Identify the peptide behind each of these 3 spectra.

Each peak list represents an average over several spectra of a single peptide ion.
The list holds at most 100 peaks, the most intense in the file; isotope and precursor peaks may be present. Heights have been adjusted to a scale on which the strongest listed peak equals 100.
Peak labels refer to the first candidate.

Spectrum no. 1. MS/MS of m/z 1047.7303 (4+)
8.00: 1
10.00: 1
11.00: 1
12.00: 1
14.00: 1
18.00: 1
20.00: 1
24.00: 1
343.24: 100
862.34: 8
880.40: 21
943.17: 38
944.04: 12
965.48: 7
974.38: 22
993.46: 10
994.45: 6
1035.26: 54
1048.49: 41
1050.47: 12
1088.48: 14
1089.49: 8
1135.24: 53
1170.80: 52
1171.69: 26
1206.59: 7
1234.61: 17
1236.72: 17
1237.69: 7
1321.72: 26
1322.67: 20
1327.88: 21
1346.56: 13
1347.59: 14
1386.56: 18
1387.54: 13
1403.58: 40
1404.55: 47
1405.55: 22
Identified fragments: 343.24 = y3, 862.34 = b8-H2O, 880.40 = b8, 943.17 = b18^2+, 965.48 = a9, 974.38 = y10, 993.46 = b9, 994.45 = b9 isotope, 1035.26 = b20^2+, 1050.47 = b10, 1088.48 = y11, 1089.49 = y11 isotope, 1135.24 = b22^2+, 1170.80 = b23^2+, 1206.59 = a12, 1234.61 = b12, 1321.72 = b13, 1322.67 = b13 isotope, 1327.88 = b26-H2O^2+, 1346.56 = y14, 1386.56 = y15-NH3, 1387.54 = y15-NH3 isotope, 1403.58 = y15
Best match: RFDTAAMSIGALSPEAHEALAEAMNSIGGNSNSGEGGEDPAR
Reliability: probable, 90%
Intensity explained: 76% | Organism: Escherichia coli | Residues whose order the peaks leave open: R1-S8, A11-L12, P14-E18, A19-L20, A21-E22, M24-I27, G29-S31, S33-D39, P40-R42

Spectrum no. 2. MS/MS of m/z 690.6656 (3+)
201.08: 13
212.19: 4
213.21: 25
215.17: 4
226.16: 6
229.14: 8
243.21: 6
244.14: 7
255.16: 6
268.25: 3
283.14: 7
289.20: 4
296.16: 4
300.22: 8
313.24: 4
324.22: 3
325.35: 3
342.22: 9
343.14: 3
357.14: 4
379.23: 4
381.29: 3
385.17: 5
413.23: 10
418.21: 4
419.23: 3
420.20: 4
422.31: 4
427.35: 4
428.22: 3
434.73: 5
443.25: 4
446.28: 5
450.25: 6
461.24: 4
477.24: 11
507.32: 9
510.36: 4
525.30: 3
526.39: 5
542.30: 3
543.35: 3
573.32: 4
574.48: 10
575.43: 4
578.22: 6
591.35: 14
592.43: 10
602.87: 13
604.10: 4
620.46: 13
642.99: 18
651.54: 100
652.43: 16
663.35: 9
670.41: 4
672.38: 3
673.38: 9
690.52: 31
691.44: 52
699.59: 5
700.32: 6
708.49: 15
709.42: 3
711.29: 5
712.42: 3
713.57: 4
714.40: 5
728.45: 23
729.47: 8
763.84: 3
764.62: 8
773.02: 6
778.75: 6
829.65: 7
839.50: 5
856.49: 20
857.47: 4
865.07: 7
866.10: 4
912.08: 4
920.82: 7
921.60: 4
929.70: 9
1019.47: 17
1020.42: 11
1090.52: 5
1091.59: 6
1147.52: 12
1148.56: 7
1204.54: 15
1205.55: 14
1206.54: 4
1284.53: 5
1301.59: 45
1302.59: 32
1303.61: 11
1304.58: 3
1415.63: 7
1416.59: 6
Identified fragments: 213.21 = b2, 289.20 = y2, 296.16 = y5^2+, 324.22 = b3-H2O, 342.22 = b3, 413.23 = b4, 420.20 = y3, 477.24 = y4, 574.48 = y10^2+, 591.35 = y5, 602.87 = y11^2+, 642.99 = y12-NH3^2+, 651.54 = y12^2+, 708.49 = y13^2+, 711.29 = y6-NH3, 728.45 = y6, 729.47 = y6 isotope, 773.02 = y14^2+, 856.49 = y7, 857.47 = y7 isotope, 865.07 = y16^2+, 929.70 = y17^2+, 1019.47 = y8, 1020.42 = y8 isotope, 1090.52 = y9, 1147.52 = y10, 1148.56 = y10 isotope, 1204.54 = y11, 1205.55 = y11 isotope, 1301.59 = y12, 1302.59 = y12 isotope, 1415.63 = y13, 1416.59 = y13 isotope
Best match: IVEALENPGGAYQHNGMNR
Reliability: confident, 99%
Intensity explained: 53% | Organism: Escherichia coli | Residues whose order the peaks leave open: I1-V2, N18-R19

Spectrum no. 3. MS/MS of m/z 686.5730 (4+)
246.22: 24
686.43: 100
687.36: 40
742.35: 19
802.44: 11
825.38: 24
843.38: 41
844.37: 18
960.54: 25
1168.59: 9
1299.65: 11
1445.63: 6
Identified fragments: 246.22 = y2, 742.35 = b7, 802.44 = y8, 825.38 = b8-H2O, 843.38 = b8, 844.37 = b8 isotope, 960.54 = y10, 1168.59 = b11, 1299.65 = y13
Best match: MAMHGVDTPIDYLN(deam)SHGTSTPVGDVK
Reliability: probable, 90%
Intensity explained: 56% | Organism: Escherichia coli | Residues whose order the peaks leave open: M1-D7, P9-D11, Y12-L13, N14-H16, G17-T18, S19-D24, V25-K26

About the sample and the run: Sampled organism(s): Escherichia coli. Fragmentation was carried out by HCD. Low-resolution MS/MS; allow 0.5 m/z on fragment masses.